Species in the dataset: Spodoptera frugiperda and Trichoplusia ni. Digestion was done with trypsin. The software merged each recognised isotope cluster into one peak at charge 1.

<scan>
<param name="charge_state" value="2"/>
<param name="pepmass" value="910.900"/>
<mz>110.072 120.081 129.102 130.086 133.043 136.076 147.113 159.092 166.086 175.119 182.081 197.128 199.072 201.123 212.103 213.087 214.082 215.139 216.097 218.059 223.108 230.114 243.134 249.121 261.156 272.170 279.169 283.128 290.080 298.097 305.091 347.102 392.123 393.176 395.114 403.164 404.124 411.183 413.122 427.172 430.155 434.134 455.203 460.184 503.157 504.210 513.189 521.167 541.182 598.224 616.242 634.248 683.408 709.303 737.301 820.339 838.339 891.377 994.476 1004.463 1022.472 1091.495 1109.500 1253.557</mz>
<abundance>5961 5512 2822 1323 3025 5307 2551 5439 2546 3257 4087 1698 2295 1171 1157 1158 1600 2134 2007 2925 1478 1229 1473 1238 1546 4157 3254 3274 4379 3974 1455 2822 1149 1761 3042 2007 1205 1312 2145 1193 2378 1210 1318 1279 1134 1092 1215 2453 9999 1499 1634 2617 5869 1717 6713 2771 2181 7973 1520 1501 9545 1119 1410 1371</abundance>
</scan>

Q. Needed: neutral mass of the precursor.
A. Multiplying (m/z − 1.00728) by 2 gives a neutral mass of 1819.785 Da.

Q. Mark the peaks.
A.
* 166.086 = y1 +F
* 279.169 = y2 +L
* 298.097 = b2 +HC[+57.0215]
* 413.122 = b3 +D
* 541.182 = b4 +Q
* 737.301 = b6 +PV
* 838.339 = b7 +T
* 455.203 = b8^2 +A
* 1022.472 = b9 +I
* 1109.500 = b10 +S
* 1253.557 = b12 +SG
* 395.114 = b3-H2O
* 820.339 = b7-H2O
* 891.377 = b8-H2O
* 1004.463 = b9-H2O
* 1091.495 = b10-H2O
* 513.189 = a4
* 709.303 = a6
* 994.476 = a9
* 197.128 = internal PV
* 201.123 = internal VT
* 215.139 = internal EL-CO
* 218.059 = internal GC[+57.0215]
* 243.134 = internal EL
* 290.080 = internal C[+57.0215]E
* 305.091 = internal SGC[+57.0215]
* 347.102 = internal GC[+57.0215]E
* 392.123 = internal SSGC[+57.0215]
* 403.164 = internal C[+57.0215]EL
* 404.124 = internal C[+57.0215]DQ
* 434.134 = internal SGC[+57.0215]E
* 460.184 = internal GC[+57.0215]EL
* 110.072 = immonium H
* 120.081 = immonium F
* 133.043 = immonium C(cam)

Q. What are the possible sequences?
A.
  HC[+57.0215]DQPVTAISSGC[+57.0215]ELF 99%